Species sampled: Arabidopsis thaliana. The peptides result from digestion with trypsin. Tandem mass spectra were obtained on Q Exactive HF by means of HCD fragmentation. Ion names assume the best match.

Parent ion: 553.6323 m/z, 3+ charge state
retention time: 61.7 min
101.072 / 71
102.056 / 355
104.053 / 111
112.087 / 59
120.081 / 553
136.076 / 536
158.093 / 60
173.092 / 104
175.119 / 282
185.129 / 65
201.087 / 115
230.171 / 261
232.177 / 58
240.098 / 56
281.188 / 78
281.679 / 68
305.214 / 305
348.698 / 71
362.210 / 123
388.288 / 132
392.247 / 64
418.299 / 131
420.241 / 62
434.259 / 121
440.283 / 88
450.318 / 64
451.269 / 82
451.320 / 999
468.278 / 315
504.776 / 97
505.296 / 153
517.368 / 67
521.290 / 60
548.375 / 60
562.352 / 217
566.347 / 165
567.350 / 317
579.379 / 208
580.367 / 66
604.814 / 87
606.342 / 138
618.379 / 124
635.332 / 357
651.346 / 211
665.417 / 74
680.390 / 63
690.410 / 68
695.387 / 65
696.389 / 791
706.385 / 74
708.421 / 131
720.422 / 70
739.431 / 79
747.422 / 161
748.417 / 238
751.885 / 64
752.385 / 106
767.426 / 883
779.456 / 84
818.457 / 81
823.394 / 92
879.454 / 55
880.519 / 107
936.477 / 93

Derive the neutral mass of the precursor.
1657.875 Da [(m/z − 1.00728) × 3].

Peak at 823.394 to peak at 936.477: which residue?
For a gap of 113.083, the match is leucine or isoleucine (L/I), with residue mass 113.084.

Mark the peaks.
175.119 y1+, 451.269 y3+, 651.346 y5+, 823.394 y7+, 936.477 y8+, 362.210 b3++, 504.776 b6++, 604.814 b8++, 158.093 y1-NH3+, 706.385 b3-NH3+, 102.056 immonium E, 112.087 immonium R-NH3, 120.081 immonium F, 136.076 immonium Y, 305.214 whole tag

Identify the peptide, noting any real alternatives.
* (tmtpro)-RFDLGDAEYLR (highly likely)
Probably co-isolated: (tmtpro)-YVEALAEQK(tmtpro)/3 at m/z 553.66, with 451.320 y1+, 567.350 b2+, 579.379 y2+, 696.389 b3+, 708.421 y3+, 767.426 b4+, 779.456 y4+